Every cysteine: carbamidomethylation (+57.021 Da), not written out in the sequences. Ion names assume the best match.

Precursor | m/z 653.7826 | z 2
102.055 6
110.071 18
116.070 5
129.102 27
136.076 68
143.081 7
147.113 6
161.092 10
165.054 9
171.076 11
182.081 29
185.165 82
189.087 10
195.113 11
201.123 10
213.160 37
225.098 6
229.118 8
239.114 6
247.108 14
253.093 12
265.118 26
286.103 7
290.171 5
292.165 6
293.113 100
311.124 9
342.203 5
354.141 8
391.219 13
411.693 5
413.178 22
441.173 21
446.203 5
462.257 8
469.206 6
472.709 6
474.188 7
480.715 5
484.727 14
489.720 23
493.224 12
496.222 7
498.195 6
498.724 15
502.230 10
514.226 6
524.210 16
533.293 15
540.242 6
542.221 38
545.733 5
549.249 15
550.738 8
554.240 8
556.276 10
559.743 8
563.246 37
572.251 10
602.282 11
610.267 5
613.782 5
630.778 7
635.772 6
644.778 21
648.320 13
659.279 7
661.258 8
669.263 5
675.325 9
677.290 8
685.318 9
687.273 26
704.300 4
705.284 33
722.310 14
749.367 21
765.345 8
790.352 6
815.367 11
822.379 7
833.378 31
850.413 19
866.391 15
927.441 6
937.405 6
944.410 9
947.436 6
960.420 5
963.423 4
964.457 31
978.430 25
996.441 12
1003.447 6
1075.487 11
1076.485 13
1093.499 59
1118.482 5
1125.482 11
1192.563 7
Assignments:
- 102.055: imm E
- 110.071: imm H
- 136.076: imm Y
- 161.092: a2
- 171.076: b2-H2O
- 182.081: y1
- 189.087: b2
- 225.098: internal DH-CO
- 239.114: internal HT
- 247.108: internal TY-H2O
- 253.093: internal DH
- 265.118: internal TY
- 286.103: b3-H2O
- 292.165: internal YK
- 293.113: y2-H2O
- 311.124: y2
- 354.141: internal TDH
- 413.178: a4
- 441.173: b4
- 474.188: y3
- 489.720: b8-H2O 2+
- 493.224: y7-H2O 2+
- 498.724: b8 2+
- 502.230: y7 2+
- 514.226: a5
- 524.210: b5-H2O
- 542.221: b5
- 550.738: y8-H2O 2+
- 554.240: b9-H2O 2+
- 556.276: internal TYKY
- 559.743: y8 2+
- 563.246: b9 2+
- 602.282: y4
- 610.267: y9 2+
- 644.778: precursor-H2O 2+
- 677.290: a6
- 687.273: b6-H2O
- 705.284: b6
- 765.345: y5
- 815.367: b7-H2O
- 833.378: b7
- 866.391: y6
- 978.430: b8-H2O
- 996.441: b8
- 1003.447: y7
- 1118.482: y8
- 1125.482: b9
Rank 1: STDHTYKYEY - near certain
Modifications: none
Molecular formula: C59H79N13O21
Precursor error: -0.5 ppm
Explained intensity: 56%
Measured neutral mass: 1305.551 Da
Cleavage: one end was not made by the enzyme
Residues the ladder does not order: none

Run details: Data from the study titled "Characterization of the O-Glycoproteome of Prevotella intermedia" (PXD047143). Source species: Prevotella intermedia ATCC 25611 = DSM 20706. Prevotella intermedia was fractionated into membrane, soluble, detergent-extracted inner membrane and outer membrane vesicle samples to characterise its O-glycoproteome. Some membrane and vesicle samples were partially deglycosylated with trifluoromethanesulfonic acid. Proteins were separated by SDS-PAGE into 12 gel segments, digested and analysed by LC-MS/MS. Experimental condition: strain: ATCC 25611. The protease used was trypsin. Which instrument? Orbitrap Fusion Lumos.